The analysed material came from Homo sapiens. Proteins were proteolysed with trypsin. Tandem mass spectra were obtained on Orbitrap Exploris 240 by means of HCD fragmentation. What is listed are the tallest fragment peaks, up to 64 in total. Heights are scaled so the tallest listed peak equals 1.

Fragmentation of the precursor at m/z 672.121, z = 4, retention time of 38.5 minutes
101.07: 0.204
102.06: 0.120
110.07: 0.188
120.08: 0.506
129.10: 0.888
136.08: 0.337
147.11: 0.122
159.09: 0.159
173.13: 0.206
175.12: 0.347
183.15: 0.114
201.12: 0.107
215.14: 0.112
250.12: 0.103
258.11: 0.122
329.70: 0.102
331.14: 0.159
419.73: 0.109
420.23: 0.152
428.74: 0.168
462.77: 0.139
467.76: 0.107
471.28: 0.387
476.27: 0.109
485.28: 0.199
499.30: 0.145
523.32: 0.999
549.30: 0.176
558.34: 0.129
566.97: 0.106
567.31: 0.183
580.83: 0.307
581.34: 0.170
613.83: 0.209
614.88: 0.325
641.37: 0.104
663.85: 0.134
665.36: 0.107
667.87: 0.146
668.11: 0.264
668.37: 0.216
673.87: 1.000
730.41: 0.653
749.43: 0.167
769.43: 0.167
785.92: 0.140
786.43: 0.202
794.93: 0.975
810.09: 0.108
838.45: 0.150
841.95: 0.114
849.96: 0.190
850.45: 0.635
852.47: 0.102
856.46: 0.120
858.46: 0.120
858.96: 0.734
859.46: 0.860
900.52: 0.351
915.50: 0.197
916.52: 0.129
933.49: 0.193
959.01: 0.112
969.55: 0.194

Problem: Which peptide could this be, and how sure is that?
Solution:
1. IKRNEQSLQEIWDYVKRPNLR: 98%

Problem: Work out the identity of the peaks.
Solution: 175.12 [y1+] | 499.30 [y4+] | 523.32 [y8++] | 580.83 [y9++] | 673.87 [y10++] | 730.41 [y11++] | 794.93 [y12++] | 858.96 [y13++] | 915.50 [y14++] | 959.01 [y15++] | 641.37 [b5+] | 769.43 [b6+] | 856.46 [b7+] | 428.74 [b7++] | 969.55 [b8+] | 485.28 [b8++] | 549.30 [b9++] | 613.83 [b10++] | 665.36 [y10-NH3++] | 785.92 [y12-H2O++] | 786.43 [y12-NH3++] | 849.96 [y13-H2O++] | 850.45 [y13-NH3++] | 838.45 [b7-H2O+] | 419.73 [b7-H2O++] | 420.23 [b7-NH3++] | 476.27 [b8-H2O++] | 667.87 [precursor-NH3++++] | 173.13 [SL-CO internal] | 201.12 [SL internal] | 258.11 [EQ internal] | 101.07 [immonium Q] | 102.06 [immonium E] | 136.08 [immonium Y] | 159.09 [immonium W] | 668.11 [precursor-NH3++++ isotope] | 668.37 [precursor-NH3++++ 2nd isotope] | 859.46 [y13++ isotope]

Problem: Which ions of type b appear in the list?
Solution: b5, b6, b7, b8, b9 and b10.

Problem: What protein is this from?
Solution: LINE-1 retrotransposable element ORF1 protein (L1RE1, Q9UN81), residues 139 to 159.

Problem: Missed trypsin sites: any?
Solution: The sequence shows 3: after K2, R3 and K16.

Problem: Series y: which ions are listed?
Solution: y1, y4, y8, y9, y10, y11, y12, y13, y14 and y15.